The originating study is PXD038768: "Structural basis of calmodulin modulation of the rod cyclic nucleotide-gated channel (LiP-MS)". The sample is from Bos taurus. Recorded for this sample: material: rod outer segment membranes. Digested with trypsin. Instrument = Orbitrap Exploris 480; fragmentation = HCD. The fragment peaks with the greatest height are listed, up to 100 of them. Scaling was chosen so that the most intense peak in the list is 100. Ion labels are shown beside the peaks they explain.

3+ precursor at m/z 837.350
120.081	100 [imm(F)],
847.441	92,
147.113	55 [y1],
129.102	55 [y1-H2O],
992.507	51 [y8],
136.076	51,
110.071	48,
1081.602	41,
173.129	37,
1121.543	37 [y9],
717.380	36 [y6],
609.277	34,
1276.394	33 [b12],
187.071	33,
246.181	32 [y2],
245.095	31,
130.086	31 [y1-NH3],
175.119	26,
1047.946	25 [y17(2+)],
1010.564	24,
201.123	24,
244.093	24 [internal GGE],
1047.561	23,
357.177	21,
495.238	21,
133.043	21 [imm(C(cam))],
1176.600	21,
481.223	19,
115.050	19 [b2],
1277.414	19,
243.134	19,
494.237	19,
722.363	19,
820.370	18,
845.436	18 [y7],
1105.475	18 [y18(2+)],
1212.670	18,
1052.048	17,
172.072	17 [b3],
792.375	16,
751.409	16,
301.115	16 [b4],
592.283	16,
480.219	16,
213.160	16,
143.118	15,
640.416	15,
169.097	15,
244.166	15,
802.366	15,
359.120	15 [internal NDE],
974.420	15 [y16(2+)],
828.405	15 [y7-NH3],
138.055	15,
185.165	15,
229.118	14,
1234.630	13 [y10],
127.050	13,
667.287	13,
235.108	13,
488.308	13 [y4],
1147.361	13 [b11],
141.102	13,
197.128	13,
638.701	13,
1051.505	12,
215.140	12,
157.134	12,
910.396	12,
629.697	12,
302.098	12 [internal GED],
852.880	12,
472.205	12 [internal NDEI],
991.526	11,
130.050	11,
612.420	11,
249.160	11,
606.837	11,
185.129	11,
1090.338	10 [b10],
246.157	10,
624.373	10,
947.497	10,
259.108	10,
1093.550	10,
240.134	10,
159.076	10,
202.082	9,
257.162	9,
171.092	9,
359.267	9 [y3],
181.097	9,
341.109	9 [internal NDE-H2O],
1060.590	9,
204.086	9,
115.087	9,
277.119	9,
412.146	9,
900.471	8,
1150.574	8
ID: GGGEDFEDTC(cam)GELEFQNDEIVK and a sodium ion in place of a proton (+21.982 Da), position not fixed by the fragments (confidence 90%)
Precursor neutral mass: 2509.028 Da